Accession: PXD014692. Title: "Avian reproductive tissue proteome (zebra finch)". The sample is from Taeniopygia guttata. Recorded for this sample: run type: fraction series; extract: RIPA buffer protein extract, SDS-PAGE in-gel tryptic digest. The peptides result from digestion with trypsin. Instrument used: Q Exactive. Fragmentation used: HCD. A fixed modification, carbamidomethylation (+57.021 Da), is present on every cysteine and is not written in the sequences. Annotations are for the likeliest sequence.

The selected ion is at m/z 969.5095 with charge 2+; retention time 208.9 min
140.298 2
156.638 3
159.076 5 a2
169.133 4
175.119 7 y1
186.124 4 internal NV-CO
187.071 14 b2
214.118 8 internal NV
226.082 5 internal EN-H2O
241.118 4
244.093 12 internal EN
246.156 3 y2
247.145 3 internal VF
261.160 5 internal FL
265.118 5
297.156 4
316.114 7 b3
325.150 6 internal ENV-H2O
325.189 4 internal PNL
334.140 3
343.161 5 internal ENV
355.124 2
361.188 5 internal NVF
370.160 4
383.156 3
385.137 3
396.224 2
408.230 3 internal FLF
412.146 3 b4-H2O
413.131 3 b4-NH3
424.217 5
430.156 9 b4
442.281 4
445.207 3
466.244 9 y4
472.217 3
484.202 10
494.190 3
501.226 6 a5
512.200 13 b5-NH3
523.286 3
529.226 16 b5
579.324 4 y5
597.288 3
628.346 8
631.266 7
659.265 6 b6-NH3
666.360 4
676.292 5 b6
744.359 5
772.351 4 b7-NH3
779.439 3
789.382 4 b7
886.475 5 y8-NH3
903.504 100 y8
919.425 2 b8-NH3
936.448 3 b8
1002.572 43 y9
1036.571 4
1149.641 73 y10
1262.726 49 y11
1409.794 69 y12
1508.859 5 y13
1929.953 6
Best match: GEENVFLFVPNLIGYAR (near certain)
Modified residues: none
Calculated monoisotopic mass: 1937.0047 Da
Precursor mass error: -0.1 ppm
Organism: Taeniopygia guttata